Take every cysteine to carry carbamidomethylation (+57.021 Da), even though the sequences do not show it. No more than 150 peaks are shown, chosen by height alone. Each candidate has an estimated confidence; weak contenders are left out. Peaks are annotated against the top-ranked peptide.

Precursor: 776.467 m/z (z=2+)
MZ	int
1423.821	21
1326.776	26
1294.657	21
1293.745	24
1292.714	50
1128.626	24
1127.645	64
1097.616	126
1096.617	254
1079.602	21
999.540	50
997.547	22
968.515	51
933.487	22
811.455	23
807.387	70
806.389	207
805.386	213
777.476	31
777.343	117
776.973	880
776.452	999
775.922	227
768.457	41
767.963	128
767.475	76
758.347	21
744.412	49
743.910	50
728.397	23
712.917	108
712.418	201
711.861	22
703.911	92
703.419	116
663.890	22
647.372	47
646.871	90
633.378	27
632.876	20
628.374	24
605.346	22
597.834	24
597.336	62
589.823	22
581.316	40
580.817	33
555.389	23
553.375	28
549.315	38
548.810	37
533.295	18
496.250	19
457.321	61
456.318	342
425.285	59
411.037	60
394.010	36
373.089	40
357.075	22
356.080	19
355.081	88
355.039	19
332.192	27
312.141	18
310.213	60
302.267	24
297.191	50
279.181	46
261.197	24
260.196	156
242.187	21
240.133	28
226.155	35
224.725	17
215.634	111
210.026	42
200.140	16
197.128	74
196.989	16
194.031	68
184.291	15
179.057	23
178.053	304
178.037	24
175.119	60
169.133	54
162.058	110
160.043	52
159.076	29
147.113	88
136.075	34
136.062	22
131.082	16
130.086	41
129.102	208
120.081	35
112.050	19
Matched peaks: 129.102 = y1-H2O, 130.086 = y1-NH3, 147.113 = y1, 169.133 = VP-CO internal, 197.128 = VP internal, 200.140 = AK internal, 226.155 = b2, 242.187 = y2-H2O, 260.196 = y2, 279.181 = b3-H2O, 297.191 = b3, 310.213 = PVL internal, 425.285 = b4, 456.318 = y4, 457.321 = y4 M+1, 548.810 = b9++, 549.315 = b9++ M+1, 553.375 = b5, 555.389 = y5, 597.336 = b10++, 597.834 = b10++ M+1, 628.374 = y10++, 646.871 = b11++, 647.372 = b11++ M+1, 663.890 = y11++, 703.419 = b12++, 703.911 = y12-NH3++, 712.418 = y12++, 712.917 = y12++ M+1, 767.963 = precursor-NH3++, 811.455 = b7, 997.547 = b8, 999.540 = y8, 1079.602 = b9-NH3, 1096.617 = b9, 1097.616 = b9 M+1, 1127.645 = y9, 1292.714 = b11, 1326.776 = y11, 1423.821 = y12
Best candidate: KPAKKEEWVPVLK
Conf.: confident
Modified residues: none | Theoretical neutral mass: 1550.9184 Da | Intensity explained: 39% | Protein match: Ferredoxin component (Esi_0059_0038, D8LQ48) | Species: Ectocarpus siliculosus | Observed mass: 1550.919 Da | Stretches of unproven order: none

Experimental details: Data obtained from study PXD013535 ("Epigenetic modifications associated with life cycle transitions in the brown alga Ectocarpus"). Origin (species): Ectocarpus siliculosus. Recorded for this sample: strain: Ec32; material: histones from isolated nuclei; extract: acid-extracted histones, SDS-PAGE gel band, protease digest. The proteins were cleaved with trypsin. Acquired on Q Exactive HF-X with HCD.